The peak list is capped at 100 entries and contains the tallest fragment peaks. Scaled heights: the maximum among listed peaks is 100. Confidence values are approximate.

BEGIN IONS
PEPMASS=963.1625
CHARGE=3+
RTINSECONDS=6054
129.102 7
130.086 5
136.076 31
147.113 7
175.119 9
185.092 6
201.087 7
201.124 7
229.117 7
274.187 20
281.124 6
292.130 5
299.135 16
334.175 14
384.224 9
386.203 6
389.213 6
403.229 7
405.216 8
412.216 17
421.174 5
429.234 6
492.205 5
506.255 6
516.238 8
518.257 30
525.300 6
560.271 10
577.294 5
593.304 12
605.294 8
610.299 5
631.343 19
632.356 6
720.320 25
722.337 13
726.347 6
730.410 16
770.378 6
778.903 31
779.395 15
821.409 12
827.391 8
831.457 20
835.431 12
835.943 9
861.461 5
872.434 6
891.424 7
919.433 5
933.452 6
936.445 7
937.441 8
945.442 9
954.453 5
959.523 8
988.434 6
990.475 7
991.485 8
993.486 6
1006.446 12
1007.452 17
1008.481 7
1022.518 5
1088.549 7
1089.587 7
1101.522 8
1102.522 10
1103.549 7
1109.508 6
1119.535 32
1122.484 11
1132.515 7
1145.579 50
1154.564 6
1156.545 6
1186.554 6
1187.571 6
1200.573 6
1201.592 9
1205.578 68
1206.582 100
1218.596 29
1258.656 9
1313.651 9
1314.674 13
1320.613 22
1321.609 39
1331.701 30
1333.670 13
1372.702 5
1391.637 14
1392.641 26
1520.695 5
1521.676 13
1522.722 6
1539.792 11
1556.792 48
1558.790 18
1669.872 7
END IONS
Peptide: EVENGKYDALVLPSNLGEQTVIDQQK
Confidence: 0.99
PTMs: none; Chemical formula: C125H203N33O45; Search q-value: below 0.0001
Fragment annotation:
129.102 → y1-H2O
130.086 → y1-NH3
136.076 → Y immonium
147.113 → y1
185.092 → int PS
201.124 → a2
229.117 → b2
281.124 → int PSN-H2O
299.135 → int PSN
386.203 → y3-NH3
403.229 → y3
412.216 → int LPSN
429.234 → int TVID
518.257 → y4
560.271 → b10^2+
631.343 → y5
730.410 → y6
770.378 → y14-NH3^2+
778.903 → y14^2+
831.457 → y7
835.431 → y15^2+
959.523 → y8
988.434 → b9-H2O
1006.446 → b9
1088.549 → y9
1101.522 → b10-H2O
1102.522 → b10-NH3
1119.535 → b10
1145.579 → y10
1200.573 → b11-H2O
1201.592 → b11-NH3
1218.596 → b11
1258.656 → y11
1313.651 → b12-H2O
1314.674 → b12-NH3
1331.701 → b12
1372.702 → y12
1539.792 → y14-NH3
1556.792 → y14
1669.872 → y15
Apparently also in the isolation window: LGYAEADPTADVEGFDVR [z=2] - y1 175.119, y2 274.187, b3 334.175, y3 389.213, b4 405.216, y5 593.304, b6 605.294, b7 720.320, y7 821.409, y8 936.445, y11 1205.578, y12 1320.613, y13 1391.637, y14 1520.695

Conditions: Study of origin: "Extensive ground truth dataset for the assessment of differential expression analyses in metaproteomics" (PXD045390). Digestion enzyme: trypsin. Note that the data were acquired on Orbitrap Exploris 480 with HCD fragmentation.